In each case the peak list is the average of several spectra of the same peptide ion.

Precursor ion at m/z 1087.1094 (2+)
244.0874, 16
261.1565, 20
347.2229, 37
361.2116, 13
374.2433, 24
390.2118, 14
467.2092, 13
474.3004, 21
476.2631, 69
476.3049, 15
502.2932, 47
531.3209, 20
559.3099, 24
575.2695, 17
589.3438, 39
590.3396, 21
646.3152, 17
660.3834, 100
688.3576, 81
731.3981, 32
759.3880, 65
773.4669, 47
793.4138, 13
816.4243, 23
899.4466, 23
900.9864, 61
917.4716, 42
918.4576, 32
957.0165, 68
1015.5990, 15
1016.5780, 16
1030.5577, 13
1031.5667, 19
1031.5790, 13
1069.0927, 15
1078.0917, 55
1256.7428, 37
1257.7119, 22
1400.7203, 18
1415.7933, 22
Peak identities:
347.2229 y3
476.2631 y4
589.3438 y5
660.3834 y6
773.4669 y7
1015.5990 y9
1256.7428 y12
957.0165 y20^2
1030.5577 y21^2
261.1565 b2
374.2433 b3
502.2932 b5
559.3099 b6
688.3576 b7
759.3880 b8
816.4243 b9
917.4716 b10
1400.7203 b15
899.4466 b10-18
474.3004 a5
531.3209 a6
731.3981 a8
1078.0917 parent-18^2
590.3396 y5 13C
Call: LFLGAGEAGTGIAELIALEISK
Posterior probability: 0.99
Chemical formula: C99H165N23O31
Theoretical neutral mass: 2172.2042 Da
Species: Zea mays
Order taken from the database: G4-A5, G11-A13, E14-L15, I20-K22

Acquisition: Sample origin: Zea mays. The spectra were recorded with CID fragmentation.